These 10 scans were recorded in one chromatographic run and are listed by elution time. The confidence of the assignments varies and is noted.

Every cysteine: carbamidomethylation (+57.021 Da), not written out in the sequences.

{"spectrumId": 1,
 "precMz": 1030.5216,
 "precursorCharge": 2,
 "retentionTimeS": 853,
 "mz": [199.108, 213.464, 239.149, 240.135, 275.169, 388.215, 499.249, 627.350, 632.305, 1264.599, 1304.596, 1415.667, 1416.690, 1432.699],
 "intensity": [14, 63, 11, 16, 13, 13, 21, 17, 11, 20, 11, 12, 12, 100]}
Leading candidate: TPTAQKPAPVNNHAGGAGDGAK via the M+1 peak [90%]
Matched intensity: 62% | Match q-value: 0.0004 | Organism: Dreissena polymorpha | Residues the ladder does not order: T1-P2, T3-Q5, P7-A8, P9-A14, G15-D19, G20-K22
Assignments:
- y16, 1432.699
- b5, 499.249
- y14, 1264.599
- b6, 627.350
- b2, 199.108
- y3, 275.169
- y16-NH3, 1415.667
- y8, 632.305

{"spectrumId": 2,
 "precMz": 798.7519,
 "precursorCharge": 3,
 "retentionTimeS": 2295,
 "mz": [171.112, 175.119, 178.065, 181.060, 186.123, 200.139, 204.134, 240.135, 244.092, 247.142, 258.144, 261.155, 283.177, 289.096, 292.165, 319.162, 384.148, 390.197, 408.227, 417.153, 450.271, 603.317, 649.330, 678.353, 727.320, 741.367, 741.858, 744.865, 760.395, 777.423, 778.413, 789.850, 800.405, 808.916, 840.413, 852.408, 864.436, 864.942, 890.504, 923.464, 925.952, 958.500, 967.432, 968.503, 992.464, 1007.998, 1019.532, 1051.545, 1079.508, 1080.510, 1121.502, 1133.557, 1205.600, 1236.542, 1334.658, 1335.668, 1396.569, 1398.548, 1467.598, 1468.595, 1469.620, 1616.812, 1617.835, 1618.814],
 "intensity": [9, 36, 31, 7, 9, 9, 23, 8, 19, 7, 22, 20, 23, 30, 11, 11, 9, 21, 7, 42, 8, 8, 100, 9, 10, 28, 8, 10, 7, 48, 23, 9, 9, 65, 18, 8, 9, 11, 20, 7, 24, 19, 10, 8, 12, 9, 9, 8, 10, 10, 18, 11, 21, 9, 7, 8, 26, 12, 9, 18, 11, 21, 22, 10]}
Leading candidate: KYSVAVEPGKEGEEIKPGSFGGK via the M+1 peak [99%]
Matched intensity: 44% | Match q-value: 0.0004 | Organism: Dreissena polymorpha | Residues the ladder does not order: K1-Y2, S3-V4, A5-E7, G9-K10, G12-E14, P17-S19, G22-K23
Assignments:
- y7, 649.330
- b15 2+, 808.916
- b7, 777.423
- y2, 204.134
- internal PGK, 283.177
- internal SVA, 258.144
- b15, 1616.812
- y12, 1205.600
- y3, 261.155
- y9, 890.504
- y19 2+, 958.500
- b2, 292.165
- y17-NH3 2+, 864.942
- y2-H2O, 186.123
- b16-NH3 2+, 864.436
- b15-NH3 2+, 800.405
- y13 isotope, 1335.668
- y12 2+, 603.317
- internal SVA-H2O, 240.135
- y21 2+, 1051.545
- y13, 1334.658
- y15 2+, 760.395
- y4, 408.227

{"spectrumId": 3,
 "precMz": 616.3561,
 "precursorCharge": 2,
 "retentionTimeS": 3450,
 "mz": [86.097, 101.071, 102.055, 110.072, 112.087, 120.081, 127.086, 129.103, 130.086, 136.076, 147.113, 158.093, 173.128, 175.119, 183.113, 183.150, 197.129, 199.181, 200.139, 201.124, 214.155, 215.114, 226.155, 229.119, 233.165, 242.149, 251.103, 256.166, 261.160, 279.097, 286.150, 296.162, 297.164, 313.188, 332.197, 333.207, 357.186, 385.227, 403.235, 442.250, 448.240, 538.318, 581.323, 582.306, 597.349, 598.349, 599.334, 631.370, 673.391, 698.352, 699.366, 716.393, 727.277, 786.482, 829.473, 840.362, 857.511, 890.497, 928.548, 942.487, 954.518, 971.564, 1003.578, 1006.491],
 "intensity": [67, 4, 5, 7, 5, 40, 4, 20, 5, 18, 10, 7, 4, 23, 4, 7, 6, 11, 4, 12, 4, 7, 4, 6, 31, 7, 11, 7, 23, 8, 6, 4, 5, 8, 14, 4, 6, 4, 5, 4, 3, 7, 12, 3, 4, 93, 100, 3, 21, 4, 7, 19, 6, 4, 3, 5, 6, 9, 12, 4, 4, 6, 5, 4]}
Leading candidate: FLAALPK[Carbamyl]DSVK [90%]
Error: +0.3 ppm | Matched intensity: 34% | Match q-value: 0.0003 | Organism: Dreissena polymorpha | Residues the ladder does not order: F1-L2, P6-K7, D8-V10
Assignments:
- Imm-L/I, 86.097
- Imm-F, 120.081
- a2, 233.165
- b2, 261.160
- y1-H2O, 129.103
- y6, 716.393
- b3, 332.197
- y1, 147.113
- internal LAA, 256.166
- y6-NH3, 699.366
- y1-NH3, 130.086
- b4, 403.235
- y9-NH3, 954.518
- b4-H2O, 385.227
- y8-NH3 2+, 442.250
- y4, 448.240
- y7, 829.473

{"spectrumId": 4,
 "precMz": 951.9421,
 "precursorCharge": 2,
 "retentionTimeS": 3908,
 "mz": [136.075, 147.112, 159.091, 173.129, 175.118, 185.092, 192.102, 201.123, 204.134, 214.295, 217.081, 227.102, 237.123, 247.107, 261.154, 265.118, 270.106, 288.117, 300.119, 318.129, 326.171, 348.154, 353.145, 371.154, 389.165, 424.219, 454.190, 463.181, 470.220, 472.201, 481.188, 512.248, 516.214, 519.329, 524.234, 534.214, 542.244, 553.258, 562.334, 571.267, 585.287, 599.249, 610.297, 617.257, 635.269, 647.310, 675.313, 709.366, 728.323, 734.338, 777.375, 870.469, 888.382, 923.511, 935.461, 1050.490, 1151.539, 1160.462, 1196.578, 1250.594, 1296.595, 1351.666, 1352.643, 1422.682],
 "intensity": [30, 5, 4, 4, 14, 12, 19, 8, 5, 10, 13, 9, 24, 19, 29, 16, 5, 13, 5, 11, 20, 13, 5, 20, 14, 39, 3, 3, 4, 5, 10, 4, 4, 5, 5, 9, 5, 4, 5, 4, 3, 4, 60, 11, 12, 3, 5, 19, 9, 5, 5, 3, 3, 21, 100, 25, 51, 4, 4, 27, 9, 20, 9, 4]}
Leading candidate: YTTN[Deamidated]ATVTDPEVWYGGK [99%]
Error: +0.7 ppm | Matched intensity: 75% | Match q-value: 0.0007 | Residues the ladder does not order: Y1-T2, T3-N4, P10-E11
Assignments:
- y8, 935.461
- y5, 610.297
- y10, 1151.539
- y4, 424.219
- Imm-Y, 136.075
- y3, 261.154
- y11, 1250.594
- y9, 1050.490
- a2, 237.123
- y12, 1351.666
- internal PEV, 326.171
- y6, 709.366
- b2-H2O, 247.107
- b2, 265.118
- internal TTN[Deamidated]A, 389.165
- internal TN[Deamidated]A, 288.117
- b3-H2O, 348.154
- internal TN[Deamidated], 217.081
- b6-H2O, 635.269
- internal TTN[Deamidated], 318.129
- b4, 481.188
- b5-H2O, 534.214
- internal PE, 227.102
- internal TV, 201.123
- y1, 147.112
- internal TTN[Deamidated]-H2O, 300.119
- internal TN[Deamidated]A-H2O, 270.106
- internal PEVWY, 675.313
- y2, 204.134
- b7-H2O, 734.338
- Imm-W, 159.091
- y13, 1422.682
- internal PEVW, 512.248
- internal TV-CO, 173.129
- b4-H2O, 463.181

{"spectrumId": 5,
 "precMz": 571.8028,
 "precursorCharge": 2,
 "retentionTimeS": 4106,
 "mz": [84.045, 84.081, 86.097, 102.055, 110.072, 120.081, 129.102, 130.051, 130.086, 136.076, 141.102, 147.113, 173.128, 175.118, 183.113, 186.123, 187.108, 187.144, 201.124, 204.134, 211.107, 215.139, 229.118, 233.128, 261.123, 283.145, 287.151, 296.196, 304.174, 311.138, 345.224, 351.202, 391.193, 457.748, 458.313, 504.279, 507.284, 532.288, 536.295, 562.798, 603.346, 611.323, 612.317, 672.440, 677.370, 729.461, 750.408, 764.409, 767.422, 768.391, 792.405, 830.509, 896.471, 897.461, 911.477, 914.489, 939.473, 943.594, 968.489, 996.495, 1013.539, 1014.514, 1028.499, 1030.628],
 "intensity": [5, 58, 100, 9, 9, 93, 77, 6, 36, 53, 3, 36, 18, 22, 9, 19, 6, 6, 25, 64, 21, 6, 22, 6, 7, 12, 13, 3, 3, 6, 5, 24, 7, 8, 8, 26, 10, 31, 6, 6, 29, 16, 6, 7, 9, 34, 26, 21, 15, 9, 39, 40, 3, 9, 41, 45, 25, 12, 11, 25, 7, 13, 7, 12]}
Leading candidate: LDYFVLSER via the M+1 peak [95%]
Matched intensity: 33% | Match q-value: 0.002 | Organism: Dreissena polymorpha | Residues the ladder does not order: S7-E8
Assignments:
- Imm-L/I, 86.097
- Imm-F, 120.081
- Imm-Y, 136.076
- y5, 603.346
- y6, 750.408
- y4, 504.279
- a2, 201.124
- y1, 175.118
- b2, 229.118
- b2-H2O, 211.107
- Imm-E, 102.055
- y3, 391.193
- y8, 1028.499
- Imm-E-H2O, 84.045

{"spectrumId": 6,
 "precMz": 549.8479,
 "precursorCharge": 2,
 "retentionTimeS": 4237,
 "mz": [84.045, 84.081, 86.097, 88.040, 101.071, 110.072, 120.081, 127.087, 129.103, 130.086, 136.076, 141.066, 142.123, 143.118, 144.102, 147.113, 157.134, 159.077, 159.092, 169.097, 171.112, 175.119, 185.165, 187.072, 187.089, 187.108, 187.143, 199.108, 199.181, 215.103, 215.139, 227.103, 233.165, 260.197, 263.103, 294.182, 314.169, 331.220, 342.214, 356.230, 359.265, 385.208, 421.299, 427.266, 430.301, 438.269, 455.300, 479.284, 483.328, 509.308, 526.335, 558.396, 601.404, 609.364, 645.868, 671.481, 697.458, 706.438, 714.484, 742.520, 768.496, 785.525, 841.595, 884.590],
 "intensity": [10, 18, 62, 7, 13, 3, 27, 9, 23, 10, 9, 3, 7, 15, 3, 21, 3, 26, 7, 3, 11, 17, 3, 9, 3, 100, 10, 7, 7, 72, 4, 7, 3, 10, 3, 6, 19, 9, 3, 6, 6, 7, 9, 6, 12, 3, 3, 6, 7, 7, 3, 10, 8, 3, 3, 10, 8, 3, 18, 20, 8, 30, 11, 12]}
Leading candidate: DVVALK[Carbamyl]AVIK [90%]
Error: +0.4 ppm | Matched intensity: 62% | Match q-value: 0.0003 | Organism: Dreissena polymorpha | Residues the ladder does not order: D1-V2
Assignments:
- a2, 187.108
- b2, 215.103
- Imm-L/I, 86.097
- y7, 785.525
- y1-H2O, 129.103
- y1, 147.113
- b3, 314.169
- y6, 714.484
- Imm-K-NH3, 84.081
- internal VA-CO, 143.118
- y8, 884.590
- y4, 430.301
- internal VA, 171.112
- y1-NH3, 130.086
- y2, 260.197
- y5, 601.404
- y6-NH3, 697.458
- y7-NH3, 768.496
- b4, 385.208
- a1, 88.040
- y3, 359.265
- internal ALK[Carbamyl], 356.230
- internal ALK[Carbamyl]A, 427.266
- internal VALK[Carbamyl], 455.300
- internal K[Carbamyl]AV, 342.214

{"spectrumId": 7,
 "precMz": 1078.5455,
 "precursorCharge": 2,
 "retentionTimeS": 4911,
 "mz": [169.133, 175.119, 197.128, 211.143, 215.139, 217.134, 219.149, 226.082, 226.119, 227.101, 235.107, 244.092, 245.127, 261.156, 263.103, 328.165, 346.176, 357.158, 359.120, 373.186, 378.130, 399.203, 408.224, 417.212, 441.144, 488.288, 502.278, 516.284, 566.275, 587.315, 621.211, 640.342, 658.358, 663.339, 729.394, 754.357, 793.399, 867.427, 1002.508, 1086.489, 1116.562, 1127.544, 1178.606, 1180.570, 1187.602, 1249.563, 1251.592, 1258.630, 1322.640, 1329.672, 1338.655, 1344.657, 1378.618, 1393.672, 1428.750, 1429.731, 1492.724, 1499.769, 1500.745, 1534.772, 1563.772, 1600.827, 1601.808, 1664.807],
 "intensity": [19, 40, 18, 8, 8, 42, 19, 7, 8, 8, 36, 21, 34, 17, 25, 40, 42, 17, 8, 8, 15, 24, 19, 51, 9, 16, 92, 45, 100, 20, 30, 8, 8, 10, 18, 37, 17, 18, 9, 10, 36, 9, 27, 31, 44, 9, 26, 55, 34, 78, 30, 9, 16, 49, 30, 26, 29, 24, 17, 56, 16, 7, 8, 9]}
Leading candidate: FVPFTAVAAANCINIPFM[Oxidation]R via the M+1 peak [98%]
Matched intensity: 53% | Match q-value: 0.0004 | Organism: Dreissena polymorpha | Residues the ladder does not order: F1-F4, N11-I13, N14-I15, P16-M18
Assignments:
- y4, 566.275
- y4-CH4SO, 502.278
- y12-CH4SO, 1329.672
- y11-CH4SO, 1258.630
- internal PFTA, 417.212
- y12, 1393.672
- y10-CH4SO, 1187.602
- internal PFT, 346.176
- internal PFT-H2O, 328.165
- y1, 175.119
- y9-CH4SO, 1116.562
- y11, 1322.640
- y9, 1180.570
- y13, 1492.724
- y10, 1251.592
- y14-CH4SO, 1499.769
- internal PFTAVA, 587.315
- a2, 219.149
- y6, 793.399
- y14, 1563.772
- b6, 663.339
- b13-H2O, 1344.657
- y15, 1664.807
- y15-CH4SO, 1600.827

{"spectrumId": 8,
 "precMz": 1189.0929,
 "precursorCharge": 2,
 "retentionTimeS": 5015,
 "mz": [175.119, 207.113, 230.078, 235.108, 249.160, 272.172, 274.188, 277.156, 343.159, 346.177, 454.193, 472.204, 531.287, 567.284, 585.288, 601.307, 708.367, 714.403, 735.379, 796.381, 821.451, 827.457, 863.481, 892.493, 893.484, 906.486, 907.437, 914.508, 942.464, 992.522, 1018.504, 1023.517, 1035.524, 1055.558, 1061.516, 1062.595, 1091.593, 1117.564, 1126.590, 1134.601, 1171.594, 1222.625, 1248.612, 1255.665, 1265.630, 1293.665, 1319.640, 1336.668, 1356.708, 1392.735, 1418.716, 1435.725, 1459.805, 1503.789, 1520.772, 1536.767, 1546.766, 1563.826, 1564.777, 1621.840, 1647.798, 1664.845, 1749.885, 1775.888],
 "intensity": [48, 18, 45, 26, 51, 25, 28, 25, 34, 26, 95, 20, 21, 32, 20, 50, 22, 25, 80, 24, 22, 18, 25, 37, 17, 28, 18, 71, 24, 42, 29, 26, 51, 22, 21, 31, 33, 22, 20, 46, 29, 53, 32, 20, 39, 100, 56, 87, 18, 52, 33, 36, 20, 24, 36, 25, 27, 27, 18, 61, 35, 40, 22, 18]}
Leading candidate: ELGGDLQTQVAMVEK[Carbamyl]GFQEVR [85%]
Error: -1.3 ppm | Matched intensity: 44% | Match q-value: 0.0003 | Organism: Dreissena polymorpha | Residues the ladder does not order: E1-D5, T8-Q9, G16-F17, Q18-E19
Assignments:
- b5-H2O, 454.193
- y11, 1336.668
- y6, 735.379
- y11-NH3, 1319.640
- y8, 1035.524
- y1, 175.119
- y9, 1134.601
- internal GGD, 230.078
- y14, 1664.845
- y10, 1265.630
- y12, 1435.725
- internal LGGD, 343.159
- y12-NH3, 1418.716
- y10-NH3, 1248.612
- y8-NH3, 1018.504
- y7, 906.486
- y2, 274.188
- y13-NH3, 1546.766
- b10-H2O, 1023.517
- b8-H2O, 796.381
- y9-NH3, 1117.564
- y4, 531.287
- b5, 472.204
- b6, 585.288
- y15-NH3, 1775.888

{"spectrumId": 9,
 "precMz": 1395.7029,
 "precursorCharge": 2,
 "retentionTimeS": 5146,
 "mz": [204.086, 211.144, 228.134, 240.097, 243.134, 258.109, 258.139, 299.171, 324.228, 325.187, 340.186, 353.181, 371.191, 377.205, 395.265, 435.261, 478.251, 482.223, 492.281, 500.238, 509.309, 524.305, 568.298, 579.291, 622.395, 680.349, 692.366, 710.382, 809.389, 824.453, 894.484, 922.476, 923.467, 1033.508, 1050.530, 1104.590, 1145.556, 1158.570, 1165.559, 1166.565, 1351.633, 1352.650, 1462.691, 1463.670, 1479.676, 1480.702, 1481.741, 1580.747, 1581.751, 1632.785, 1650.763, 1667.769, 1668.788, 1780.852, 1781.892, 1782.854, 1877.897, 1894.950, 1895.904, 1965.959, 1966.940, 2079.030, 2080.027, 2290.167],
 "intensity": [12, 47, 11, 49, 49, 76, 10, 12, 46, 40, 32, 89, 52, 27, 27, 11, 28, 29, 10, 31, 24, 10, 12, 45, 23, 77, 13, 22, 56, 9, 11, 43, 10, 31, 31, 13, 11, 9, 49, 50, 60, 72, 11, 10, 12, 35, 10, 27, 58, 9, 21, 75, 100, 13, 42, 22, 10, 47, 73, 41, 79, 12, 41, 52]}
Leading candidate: EQLEPILAN[Deamidated]LSTQWDQLETTTTEK via the M+1 peak [60%]; EQLEPILANLSTQWDQLETTTTEK via the M+2 peak [30%]
Deamidation and a 13C precursor both add about 1 Da.
Organism: Dreissena polymorpha
Assignments, assuming the first:
- b3-H2O, 353.181
- y17, 1966.940
- y6, 680.349
- b2, 258.109
- y14, 1667.769
- y16, 1895.904
- y11, 1351.633
- y13 isotope, 1581.751
- y7, 809.389
- b3, 371.191
- y20, 2290.167
- y10 isotope, 1166.565
- b2-H2O, 240.097
- internal LE, 243.134
- y10, 1165.559
- internal PI, 211.144
- internal PIL, 324.228
- y5, 579.291
- y8, 922.476
- y18, 2080.027
- internal LEP, 340.186
- y9, 1050.530
- y9-NH3, 1033.508
- b4, 500.238
- b4-H2O, 482.223
- y4, 478.251
- internal PILA, 395.265
- y13, 1580.747
- y3, 377.205
- b6, 710.382
- y14-NH3, 1650.763
- b10-H2O, 1104.590
- b6-H2O, 692.366
- y15, 1780.852
- y12, 1479.676
- b8, 894.484
- y12-NH3, 1462.691
- y20 2+, 1145.556
- y16-H2O, 1877.897

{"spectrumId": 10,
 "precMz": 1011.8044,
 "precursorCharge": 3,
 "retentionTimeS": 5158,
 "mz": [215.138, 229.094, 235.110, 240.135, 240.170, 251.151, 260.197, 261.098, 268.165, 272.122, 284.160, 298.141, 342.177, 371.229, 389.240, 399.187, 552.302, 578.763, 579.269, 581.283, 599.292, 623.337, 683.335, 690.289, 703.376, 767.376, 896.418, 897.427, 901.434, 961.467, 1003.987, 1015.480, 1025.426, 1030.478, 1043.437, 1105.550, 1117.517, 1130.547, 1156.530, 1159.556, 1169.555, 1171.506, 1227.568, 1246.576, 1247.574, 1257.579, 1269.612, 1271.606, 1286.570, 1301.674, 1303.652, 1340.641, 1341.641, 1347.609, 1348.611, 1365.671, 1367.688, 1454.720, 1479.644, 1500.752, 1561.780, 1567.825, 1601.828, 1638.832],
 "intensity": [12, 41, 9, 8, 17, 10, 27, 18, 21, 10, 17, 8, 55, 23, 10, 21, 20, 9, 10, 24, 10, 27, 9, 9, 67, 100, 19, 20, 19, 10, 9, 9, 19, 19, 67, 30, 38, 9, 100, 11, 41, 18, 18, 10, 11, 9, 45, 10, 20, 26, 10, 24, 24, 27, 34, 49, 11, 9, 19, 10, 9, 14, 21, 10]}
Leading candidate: SELGGHFEDAIIALTMTESEYDAYELK via the M+1 peak [90%]
Matched intensity: 39% | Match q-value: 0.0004 | Organism: Dreissena polymorpha | Residues the ladder does not order: S1-A10, L14-M16, T17-E18, Y21-D22, L26-K27
Assignments:
- b11, 1156.530
- b10, 1043.437
- b12, 1269.612
- y9, 1117.517
- y11 isotope, 1348.611
- y5, 623.337
- y2, 260.197
- y11, 1347.609
- b13 isotope, 1341.641
- b13, 1340.641
- y3-H2O, 371.229
- y22-NH3 2+, 1286.570
- y4, 552.302
- y7, 901.434
- y8, 1030.478
- b10-H2O, 1025.426
- y3, 389.240
- b11 2+ isotope, 579.269
- b11 2+, 578.763

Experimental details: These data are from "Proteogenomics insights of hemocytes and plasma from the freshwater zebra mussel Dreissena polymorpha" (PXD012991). The sample was sourced from Dreissena polymorpha. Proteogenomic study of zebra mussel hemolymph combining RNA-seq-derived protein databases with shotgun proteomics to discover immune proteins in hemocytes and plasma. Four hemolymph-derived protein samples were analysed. Proteolysis was carried out with trypsin. The measurements were made on Q Exactive.